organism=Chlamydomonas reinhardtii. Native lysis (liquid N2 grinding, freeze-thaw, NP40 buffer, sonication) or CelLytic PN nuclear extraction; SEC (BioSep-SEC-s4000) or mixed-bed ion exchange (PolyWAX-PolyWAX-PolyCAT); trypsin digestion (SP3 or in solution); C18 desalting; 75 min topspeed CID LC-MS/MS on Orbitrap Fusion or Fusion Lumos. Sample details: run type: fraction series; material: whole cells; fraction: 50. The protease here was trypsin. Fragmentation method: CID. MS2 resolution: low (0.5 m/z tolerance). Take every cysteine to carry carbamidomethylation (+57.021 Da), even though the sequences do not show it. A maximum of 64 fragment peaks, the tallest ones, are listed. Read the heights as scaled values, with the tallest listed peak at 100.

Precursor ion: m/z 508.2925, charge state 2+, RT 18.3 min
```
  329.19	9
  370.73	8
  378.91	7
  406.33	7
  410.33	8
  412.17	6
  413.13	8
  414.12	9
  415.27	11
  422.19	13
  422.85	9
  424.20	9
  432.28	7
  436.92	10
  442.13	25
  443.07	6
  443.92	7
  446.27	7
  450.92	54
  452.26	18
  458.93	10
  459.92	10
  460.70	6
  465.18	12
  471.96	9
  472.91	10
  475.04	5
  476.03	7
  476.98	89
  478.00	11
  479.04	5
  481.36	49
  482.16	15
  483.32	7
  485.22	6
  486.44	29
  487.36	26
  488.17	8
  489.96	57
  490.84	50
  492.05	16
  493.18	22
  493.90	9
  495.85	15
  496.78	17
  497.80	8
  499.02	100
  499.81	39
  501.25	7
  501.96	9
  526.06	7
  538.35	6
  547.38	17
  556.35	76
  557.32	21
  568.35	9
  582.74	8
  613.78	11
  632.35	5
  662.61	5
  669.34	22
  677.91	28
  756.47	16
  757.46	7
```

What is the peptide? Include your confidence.
DGSSIPAIKK
Certainty: 0.99

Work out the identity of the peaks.
b4-18 329.19
y9(2+) 450.92
p-18(2+) 499.02
y5 556.35
y6 669.34
y7 756.47
y7+i 757.46